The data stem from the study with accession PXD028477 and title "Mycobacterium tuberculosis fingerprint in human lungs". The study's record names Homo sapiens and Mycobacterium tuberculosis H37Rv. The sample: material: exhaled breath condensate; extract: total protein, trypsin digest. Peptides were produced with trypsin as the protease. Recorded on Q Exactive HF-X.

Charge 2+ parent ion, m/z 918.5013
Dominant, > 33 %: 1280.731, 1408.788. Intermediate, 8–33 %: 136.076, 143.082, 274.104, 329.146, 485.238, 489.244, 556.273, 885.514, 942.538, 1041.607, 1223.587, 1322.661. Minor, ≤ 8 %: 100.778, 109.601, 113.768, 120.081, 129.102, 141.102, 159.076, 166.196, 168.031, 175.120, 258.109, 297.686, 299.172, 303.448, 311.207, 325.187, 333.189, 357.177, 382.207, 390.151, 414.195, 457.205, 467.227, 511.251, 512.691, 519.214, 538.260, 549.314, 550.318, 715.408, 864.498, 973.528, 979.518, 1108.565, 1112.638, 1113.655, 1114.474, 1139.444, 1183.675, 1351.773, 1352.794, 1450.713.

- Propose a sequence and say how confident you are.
  AAADVGAPAAVGGLLLGGAER
Confidence in the match: 0.99

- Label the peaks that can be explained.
  b(2): 143.082
y(1): 175.120
internal AAD: 258.109
internal AAVG: 299.172
internal VGAP: 325.187
b(4): 329.146
internal AADV: 357.177
b(6)-H2O: 467.227
b(6): 485.238
y(5): 489.244
b(7)-H2O: 538.260
b(7): 556.273
y(7): 715.408
y(9): 885.514
y(10): 942.538
y(11): 1041.607
y(12): 1112.638
y(13): 1183.675
y(14): 1280.731
y(15): 1351.773
y(16): 1408.788

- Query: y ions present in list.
  y1, y5, y7, y9, y10, y11, y12, y13, y14, y15 and y16.

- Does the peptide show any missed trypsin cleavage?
  No site was missed.

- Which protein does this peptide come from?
  aldehyde dehydrogenase (NAD(+)) (pcd, L7N650, Mycobacterium tuberculosis), residues 193 to 213.

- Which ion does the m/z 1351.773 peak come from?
  The peak at m/z 1351.773 comes from y(15), that is, the last 15 residues (APAAVGGLLLGGAER), charge 1+.